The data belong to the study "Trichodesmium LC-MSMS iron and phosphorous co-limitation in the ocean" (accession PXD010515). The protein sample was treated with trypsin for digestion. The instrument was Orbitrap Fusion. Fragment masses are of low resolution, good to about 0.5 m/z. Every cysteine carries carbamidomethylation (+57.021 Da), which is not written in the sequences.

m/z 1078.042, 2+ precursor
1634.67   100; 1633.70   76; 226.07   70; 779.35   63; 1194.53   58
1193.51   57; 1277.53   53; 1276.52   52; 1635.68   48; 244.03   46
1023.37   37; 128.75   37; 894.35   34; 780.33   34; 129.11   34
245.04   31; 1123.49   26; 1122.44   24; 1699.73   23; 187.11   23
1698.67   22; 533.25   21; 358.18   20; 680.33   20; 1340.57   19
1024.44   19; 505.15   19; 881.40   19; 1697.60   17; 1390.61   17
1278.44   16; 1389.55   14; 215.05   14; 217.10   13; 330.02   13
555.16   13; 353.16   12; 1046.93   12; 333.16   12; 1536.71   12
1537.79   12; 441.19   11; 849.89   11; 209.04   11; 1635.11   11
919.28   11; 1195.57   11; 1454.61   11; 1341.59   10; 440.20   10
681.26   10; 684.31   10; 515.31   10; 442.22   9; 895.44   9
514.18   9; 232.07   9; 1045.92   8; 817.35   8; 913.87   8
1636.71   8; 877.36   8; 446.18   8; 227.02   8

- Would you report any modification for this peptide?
  Yes, it bears oxidation on M8.

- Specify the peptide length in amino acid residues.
  19 residues long.

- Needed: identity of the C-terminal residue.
  Arginine [R].

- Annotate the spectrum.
  * 187.11 = a2
* 215.05 = b2
* 232.07 = y2
* 330.02 = b3
* 333.16 = y3
* 440.20 = b4-H2O
* 441.19 = b4-NH3
* 446.18 = y4
* 533.25 = y5
* 555.16 = b5
* 680.33 = y6
* 681.26 = y6 isotope
* 684.31 = b6-H2O
* 779.35 = y7
* 780.33 = y7 isotope
* 849.89 = y15++
* 877.36 = y8-NH3
* 894.35 = y8
* 895.44 = y8 isotope
* 913.87 = y16++
* 1023.37 = y9
* 1024.44 = y9 isotope
* 1122.44 = y10
* 1193.51 = y11
* 1340.57 = y12
* 1341.59 = y12 isotope

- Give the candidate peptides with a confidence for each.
  DVDKPFLM(ox)AVEDVFSITGR, probability 99%

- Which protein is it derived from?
  Elongation factor Tu (tuf, Q118Z2), residues 216 to 234.

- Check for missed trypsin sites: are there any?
  There are none.

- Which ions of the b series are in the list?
  b2, b3 and b5.

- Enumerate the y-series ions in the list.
  y2, y3, y4, y5, y6, y7, y8, y9, y10, y11, y12, y15 and y16.